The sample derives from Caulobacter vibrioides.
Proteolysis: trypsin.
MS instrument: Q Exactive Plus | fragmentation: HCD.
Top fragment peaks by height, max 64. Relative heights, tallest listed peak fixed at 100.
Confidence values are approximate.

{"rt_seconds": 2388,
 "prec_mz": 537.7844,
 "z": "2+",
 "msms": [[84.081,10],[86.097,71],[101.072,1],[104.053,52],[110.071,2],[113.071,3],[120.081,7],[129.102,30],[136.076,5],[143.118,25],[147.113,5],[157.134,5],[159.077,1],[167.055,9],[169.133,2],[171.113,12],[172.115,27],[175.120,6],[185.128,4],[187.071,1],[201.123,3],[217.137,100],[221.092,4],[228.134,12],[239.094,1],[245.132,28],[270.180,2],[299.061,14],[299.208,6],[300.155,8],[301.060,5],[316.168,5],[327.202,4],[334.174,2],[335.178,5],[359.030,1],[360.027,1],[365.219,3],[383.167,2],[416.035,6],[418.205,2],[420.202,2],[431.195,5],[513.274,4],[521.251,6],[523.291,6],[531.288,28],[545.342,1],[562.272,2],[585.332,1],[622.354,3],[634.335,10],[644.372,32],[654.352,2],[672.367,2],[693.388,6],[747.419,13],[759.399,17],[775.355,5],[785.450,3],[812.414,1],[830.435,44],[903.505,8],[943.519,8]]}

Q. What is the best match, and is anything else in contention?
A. MLADIGARDL, probability 0.99

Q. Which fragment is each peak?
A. y5 = 531.288, y6 = 644.372, y7 = 759.399, y8 = 830.435, y9 = 943.519, b2 = 245.132, b3 = 316.168, b4 = 431.195, y5-H2O = 513.274, a2 = 217.137, int. IG-CO = 143.118, int. LA-CO = 157.134, int. AD-CO = 159.077, int. IG = 171.113, int. LA = 185.128, int. AD = 187.071, int. LAD = 300.155, imm L/I = 86.097, imm M = 104.053

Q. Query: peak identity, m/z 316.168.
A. m/z: 316.168 | Ion: b3 | Description: the first 3 residues (MLA), charge 1+

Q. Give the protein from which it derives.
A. Soluble lytic murein transglycosylase SdpA (sdpA, A0A0H3C7P1), residues 451 to 460.